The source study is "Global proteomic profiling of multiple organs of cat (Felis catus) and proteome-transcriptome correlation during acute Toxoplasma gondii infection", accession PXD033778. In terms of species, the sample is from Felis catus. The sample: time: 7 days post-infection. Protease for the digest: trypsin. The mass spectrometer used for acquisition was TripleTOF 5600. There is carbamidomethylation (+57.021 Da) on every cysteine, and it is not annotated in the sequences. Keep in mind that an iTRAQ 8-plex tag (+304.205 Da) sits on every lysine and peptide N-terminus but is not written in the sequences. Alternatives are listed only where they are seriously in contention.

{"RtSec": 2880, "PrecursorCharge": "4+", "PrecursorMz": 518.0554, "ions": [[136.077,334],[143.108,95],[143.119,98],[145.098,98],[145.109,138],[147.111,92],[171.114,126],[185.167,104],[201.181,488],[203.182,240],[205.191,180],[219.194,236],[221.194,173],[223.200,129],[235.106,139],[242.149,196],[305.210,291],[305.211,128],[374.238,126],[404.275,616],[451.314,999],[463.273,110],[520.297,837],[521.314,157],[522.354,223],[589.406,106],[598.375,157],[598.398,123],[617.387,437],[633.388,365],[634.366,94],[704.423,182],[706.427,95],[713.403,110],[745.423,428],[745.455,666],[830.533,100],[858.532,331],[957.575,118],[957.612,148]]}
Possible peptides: {"VNVAGLVLAGSADFK": 0.99}
Molecular formula: C80[13C]14H157N23[15N]2O26; Theoretical neutral mass: 2068.2142 Da; Explained intensity: 40%; Protein match: Eukaryotic peptide chain release factor subunit 1 (ETF1, A0ABI7ZB58); Species: Felis catus; Measured neutral mass: 2068.192 Da; Order not shown by the fragments: N2-V3, A4-G5, L8-A12
Fragment assignments: 242.15 internal AGL, 305.21 intact tag, 404.28 b1, 451.31 y1, 589.41 a3, 598.40 y2, 617.39 b3, 713.40 y3, 745.46 b5, 830.53 a6, 858.53 b6, 957.61 b7